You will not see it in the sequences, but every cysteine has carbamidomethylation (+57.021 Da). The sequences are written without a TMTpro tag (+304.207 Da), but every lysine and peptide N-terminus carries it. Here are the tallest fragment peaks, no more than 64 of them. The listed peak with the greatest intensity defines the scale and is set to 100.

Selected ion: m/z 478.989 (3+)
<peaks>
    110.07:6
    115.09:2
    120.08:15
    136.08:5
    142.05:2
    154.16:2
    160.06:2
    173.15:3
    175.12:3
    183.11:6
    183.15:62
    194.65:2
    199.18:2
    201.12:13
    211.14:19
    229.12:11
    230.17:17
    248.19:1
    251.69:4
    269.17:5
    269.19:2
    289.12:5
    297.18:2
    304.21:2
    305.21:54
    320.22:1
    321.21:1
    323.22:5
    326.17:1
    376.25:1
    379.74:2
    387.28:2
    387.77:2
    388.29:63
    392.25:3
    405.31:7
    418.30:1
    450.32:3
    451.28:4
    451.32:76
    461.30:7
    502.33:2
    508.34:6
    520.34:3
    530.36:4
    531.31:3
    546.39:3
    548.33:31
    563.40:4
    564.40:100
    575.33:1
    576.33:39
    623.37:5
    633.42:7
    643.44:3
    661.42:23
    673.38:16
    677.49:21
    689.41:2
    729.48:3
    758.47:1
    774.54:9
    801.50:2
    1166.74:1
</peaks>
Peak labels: y(1) (451.32) | y(2) (564.40) | y(3) (677.49) | y(4) (774.54) | y(4)++ (387.77) | y(6)+++ (320.22) | y(7)++ (530.36) | b(1) (376.25) | b(3) (548.33) | b(4) (661.42) | b(5) (758.47) | y(2)-H2O (546.39) | a(3) (520.34) | a(4) (633.42) | cleaved tag (305.21)
Possible peptides: {"ATALPLLK": "99%"}
PTMs: only the fixed ones
Intensity explained: 47%
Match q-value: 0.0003
Source protein: RNA 3'-terminal phosphate cyclase-like protein (Rcl1, Q9JJT0)
Position in protein: 134-141
Species: Mus musculus
Neutral mass: 1433.945 Da

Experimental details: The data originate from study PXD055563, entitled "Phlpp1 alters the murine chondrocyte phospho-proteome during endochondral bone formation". Sample: Mus musculus. Experimental condition: material: chondrocytes; extract: total protein (unenriched); fraction: 10. Enzymatic digestion was performed using trypsin. The instrument in this experiment was Orbitrap Fusion Lumos.